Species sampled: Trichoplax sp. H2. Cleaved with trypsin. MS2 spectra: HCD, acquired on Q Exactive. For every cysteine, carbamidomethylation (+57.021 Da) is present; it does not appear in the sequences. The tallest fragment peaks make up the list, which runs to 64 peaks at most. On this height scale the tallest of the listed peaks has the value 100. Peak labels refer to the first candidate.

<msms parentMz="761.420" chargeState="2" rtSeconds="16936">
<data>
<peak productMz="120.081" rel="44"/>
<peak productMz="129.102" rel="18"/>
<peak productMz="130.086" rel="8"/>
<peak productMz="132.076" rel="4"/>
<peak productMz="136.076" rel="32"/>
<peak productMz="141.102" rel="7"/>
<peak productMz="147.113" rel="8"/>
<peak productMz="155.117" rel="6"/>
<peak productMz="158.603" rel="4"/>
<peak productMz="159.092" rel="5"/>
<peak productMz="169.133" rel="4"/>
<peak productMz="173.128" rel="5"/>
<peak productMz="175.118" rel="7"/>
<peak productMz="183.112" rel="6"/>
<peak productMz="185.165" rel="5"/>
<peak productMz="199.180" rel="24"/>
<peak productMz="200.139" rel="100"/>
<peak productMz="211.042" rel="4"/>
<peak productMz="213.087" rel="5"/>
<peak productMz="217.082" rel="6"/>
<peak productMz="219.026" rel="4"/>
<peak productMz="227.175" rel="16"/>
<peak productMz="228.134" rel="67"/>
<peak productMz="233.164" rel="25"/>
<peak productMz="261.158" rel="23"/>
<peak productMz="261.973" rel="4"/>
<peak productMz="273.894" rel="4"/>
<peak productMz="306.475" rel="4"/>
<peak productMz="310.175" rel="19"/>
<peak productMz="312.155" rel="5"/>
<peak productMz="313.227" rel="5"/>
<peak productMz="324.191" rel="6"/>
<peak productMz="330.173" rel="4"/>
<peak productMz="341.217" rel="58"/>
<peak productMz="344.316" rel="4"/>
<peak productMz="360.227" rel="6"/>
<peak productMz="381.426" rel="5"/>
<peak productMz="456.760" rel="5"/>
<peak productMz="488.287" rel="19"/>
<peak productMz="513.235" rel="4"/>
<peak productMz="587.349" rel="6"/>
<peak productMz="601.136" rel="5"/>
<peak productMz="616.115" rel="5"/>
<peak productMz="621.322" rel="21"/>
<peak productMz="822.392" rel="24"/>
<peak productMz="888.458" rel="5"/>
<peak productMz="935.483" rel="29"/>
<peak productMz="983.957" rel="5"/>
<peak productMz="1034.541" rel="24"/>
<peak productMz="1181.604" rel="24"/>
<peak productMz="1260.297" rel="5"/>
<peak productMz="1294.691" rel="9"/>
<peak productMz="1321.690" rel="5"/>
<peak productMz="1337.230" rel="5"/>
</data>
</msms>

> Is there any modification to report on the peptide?
Negative.

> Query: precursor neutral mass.
1520.825 Da, which is the difference m/z − 1.00728 multiplied by 2.

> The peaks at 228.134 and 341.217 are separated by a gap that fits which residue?
The difference is 113.083, which corresponds to leucine or isoleucine (L/I), residue mass 113.084.

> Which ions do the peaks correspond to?
147.113 y(1) +K; 310.175 y(2) +Y; 621.322 y(5) +PDV; 822.392 y(7) +SN; 935.483 y(8) +I; 1034.541 y(9) +V; 1181.604 y(10) +F; 1294.691 y(11) +L; 228.134 b(2) +NI; 341.217 b(3) +L; 488.287 b(4) +F; 587.349 b(5) +V; 129.102 y(1)-H2O; 130.086 y(1)-NH3; 324.191 b(3)-NH3; 200.139 a(2); 313.227 a(3); 199.180 int(IL-CO); 213.087 int(PD); 227.175 int(IL); 233.164 int(LF-CO); 261.158 int(LF); 312.155 int(PDV); 360.227 int(LFV); 120.081 imm(F); 136.076 imm(Y)

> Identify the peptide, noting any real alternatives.
NILFVISNPDVYK
Posterior probability: 0.99